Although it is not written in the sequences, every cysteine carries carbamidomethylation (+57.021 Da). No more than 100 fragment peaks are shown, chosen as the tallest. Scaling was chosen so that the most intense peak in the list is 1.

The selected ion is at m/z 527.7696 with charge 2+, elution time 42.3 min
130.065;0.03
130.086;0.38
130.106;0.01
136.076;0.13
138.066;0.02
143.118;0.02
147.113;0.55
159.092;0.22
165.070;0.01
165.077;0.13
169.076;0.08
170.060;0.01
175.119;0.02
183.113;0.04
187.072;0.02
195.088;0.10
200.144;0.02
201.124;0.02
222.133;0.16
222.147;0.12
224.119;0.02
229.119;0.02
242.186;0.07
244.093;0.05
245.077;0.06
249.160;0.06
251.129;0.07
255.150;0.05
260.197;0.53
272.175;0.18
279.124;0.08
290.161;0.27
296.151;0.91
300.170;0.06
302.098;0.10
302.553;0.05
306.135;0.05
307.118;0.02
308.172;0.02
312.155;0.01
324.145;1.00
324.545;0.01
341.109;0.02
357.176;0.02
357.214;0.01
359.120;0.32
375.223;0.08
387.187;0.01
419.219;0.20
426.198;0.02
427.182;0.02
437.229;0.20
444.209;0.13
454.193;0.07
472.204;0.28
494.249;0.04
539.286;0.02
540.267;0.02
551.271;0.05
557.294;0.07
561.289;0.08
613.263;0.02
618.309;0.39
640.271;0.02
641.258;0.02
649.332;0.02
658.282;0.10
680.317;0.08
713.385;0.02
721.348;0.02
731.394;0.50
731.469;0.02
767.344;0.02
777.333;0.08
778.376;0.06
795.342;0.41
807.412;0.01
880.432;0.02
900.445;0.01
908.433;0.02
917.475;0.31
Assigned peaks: 147.113 [y(1)] | 260.197 [y(2)] | 375.223 [y(3)] | 561.289 [y(5)] | 618.309 [y(6)] | 731.394 [y(7)] | 917.475 [y(8)] | 324.145 [b(2)] | 437.229 [b(3)] | 494.249 [b(4)] | 551.271 [b(5)] | 680.317 [b(6)] | 795.342 [b(7)] | 908.433 [b(8)] | 130.086 [y(1)-NH3] | 242.186 [y(2)-H2O] | 357.214 [y(3)-H2O] | 713.385 [y(7)-H2O] | 900.445 [y(8)-NH3] | 306.135 [b(2)-H2O] | 419.219 [b(3)-H2O] | 777.333 [b(7)-H2O] | 296.151 [a(2)] | 767.344 [a(7)] | 880.432 [a(8)] | 187.072 [internal-GE] | 201.124 [internal-DI-CO] | 229.119 [internal-DI] | 244.093 [internal-GGE] | 245.077 [internal-ED] | 272.175 [internal-WI-CO] | 300.170 [internal-WI] | 302.098 [internal-GED] | 357.176 [internal-IGGE] | 359.120 [internal-GGED] | 159.092 [immonium W]
Peptide: HWIGGEDIK
P(correct): 0.99
Modifications: none
Elemental formula: C48H71N13O14
Error: +0.3 ppm
Bond coverage: 8 of 8
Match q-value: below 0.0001
Source protein: Alpha-1,4 glucan phosphorylase (KK1_022782, A0A151T017)
Protein positions: 271-279
Measured neutral mass: 1053.525 Da
Stretches of unproven order: none

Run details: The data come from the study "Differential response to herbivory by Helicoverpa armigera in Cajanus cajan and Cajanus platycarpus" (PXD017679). Material from Cajanus cajan was analysed. Experimental condition: material: leaf. Peptides were produced with trypsin as the protease. The instrument used was Q Exactive HF.